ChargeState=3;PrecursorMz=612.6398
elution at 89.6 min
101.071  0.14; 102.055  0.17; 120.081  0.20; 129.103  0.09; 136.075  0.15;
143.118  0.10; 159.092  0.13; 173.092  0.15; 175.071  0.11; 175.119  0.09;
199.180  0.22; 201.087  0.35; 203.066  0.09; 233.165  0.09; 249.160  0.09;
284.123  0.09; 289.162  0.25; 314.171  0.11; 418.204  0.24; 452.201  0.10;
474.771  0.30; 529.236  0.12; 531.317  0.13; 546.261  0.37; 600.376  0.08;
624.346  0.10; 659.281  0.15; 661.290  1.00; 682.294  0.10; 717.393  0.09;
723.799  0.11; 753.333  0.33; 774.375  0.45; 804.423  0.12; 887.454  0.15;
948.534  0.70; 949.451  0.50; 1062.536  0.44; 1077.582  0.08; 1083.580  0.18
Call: DSVGWHAPVLIDQEGGR (99%)
PTMs: none; Elemental formula: C80H122N24O26; Calculated monoisotopic mass: 1834.8962 Da; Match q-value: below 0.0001
Interpreted peaks: {"175.119": "y1", "289.162": "y3", "418.204": "y4", "546.261": "y5", "661.290": "y6", "774.375": "y7", "887.454": "y8", "1083.580": "y10", "203.066": "b2", "682.294": "b6", "753.333": "b7", "949.451": "b9", "1062.536": "b10", "529.236": "y5-NH3", "284.123": "b3-H2O", "175.071": "a2", "452.201": "int(GWHA)", "101.071": "Imm-Q", "102.055": "Imm-E", "159.092": "Imm-W"}

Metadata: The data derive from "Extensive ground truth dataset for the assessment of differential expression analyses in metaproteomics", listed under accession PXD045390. For digestion, trypsin was used. The measurements used Orbitrap Exploris 480 as the mass spectrometer and HCD for fragmentation.